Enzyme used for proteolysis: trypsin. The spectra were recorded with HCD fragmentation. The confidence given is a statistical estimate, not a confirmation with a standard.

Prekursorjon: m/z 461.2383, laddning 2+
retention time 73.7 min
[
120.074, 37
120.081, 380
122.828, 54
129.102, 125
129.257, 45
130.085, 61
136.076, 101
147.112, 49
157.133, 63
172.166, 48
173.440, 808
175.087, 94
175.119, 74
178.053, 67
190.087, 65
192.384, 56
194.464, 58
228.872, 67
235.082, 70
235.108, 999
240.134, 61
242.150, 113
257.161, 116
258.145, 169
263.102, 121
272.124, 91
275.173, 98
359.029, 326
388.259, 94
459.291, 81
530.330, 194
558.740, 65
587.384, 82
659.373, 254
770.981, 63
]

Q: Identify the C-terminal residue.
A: The residue is lysine (K).

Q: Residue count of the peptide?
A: A total of 8 residues.

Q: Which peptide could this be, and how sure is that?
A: DFEAALQK [99%]

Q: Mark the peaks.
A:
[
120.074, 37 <?>
120.081, 380 <imm. F>
122.828, 54 <?>
129.102, 125 <y1-H2O>
129.257, 45 <?>
130.085, 61 <y1-NH3>
136.076, 101 <?>
147.112, 49 <y1>
157.133, 63 <?>
172.166, 48 <?>
173.440, 808 <?>
175.087, 94 <?>
175.119, 74 <?>
178.053, 67 <?>
190.087, 65 <?>
192.384, 56 <?>
194.464, 58 <?>
228.872, 67 <?>
235.082, 70 <?>
235.108, 999 <a2>
240.134, 61 <?>
242.150, 113 <int LQ>
257.161, 116 <y2-H2O>
258.145, 169 <y2-NH3>
263.102, 121 <b2>
272.124, 91 <int EAA>
275.173, 98 <y2>
359.029, 326 <?>
388.259, 94 <y3>
459.291, 81 <y4>
530.330, 194 <y5>
558.740, 65 <?>
587.384, 82 <?>
659.373, 254 <y6>
770.981, 63 <?>
]

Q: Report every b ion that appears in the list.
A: b2.

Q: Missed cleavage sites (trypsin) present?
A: No missed sites.

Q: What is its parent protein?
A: ATPase family AAA domain-containing protein 2 (Atad2, Q8CDM1), residues 333 to 340.